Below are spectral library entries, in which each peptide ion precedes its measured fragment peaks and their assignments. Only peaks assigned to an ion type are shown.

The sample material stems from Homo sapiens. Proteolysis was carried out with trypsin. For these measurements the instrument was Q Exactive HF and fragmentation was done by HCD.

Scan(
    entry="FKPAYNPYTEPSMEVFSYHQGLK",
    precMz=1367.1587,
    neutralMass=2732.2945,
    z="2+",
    productMz=np.array([332.161, 445.276, 446.204, 582.336, 607.327, 704.338, 721.367, 745.399, 832.432, 979.497, 1006.976, 1078.573, 1211.575, 1221.067, 1229.571, 1294.110, 1358.648, 1505.706, 1522.740, 1651.780, 1752.834, 1915.894, 1994.952, 2012.942, 2126.993, 2290.050]),
    i=np.array([16, 11, 36, 21, 8, 19, 19, 9, 16, 16, 11, 10, 24, 11, 42, 9, 20, 9, 100, 21, 25, 9, 9, 89, 23, 14]),
    ann=["internal PAY", "y4+", "internal PAYN", "y5+", "b5+", "b6-NH3+", "b6+", "y6+", "y7+", "y8+", "y17++", "y9+", "b10+", "y21-NH3++", "y21++", "b22++", "p-NH3++", "y13-NH3+", "y13+", "y14+", "y15+", "y16+", "y17-H2O+", "y17+", "y18+", "y19+"]
)
Confidence: near certain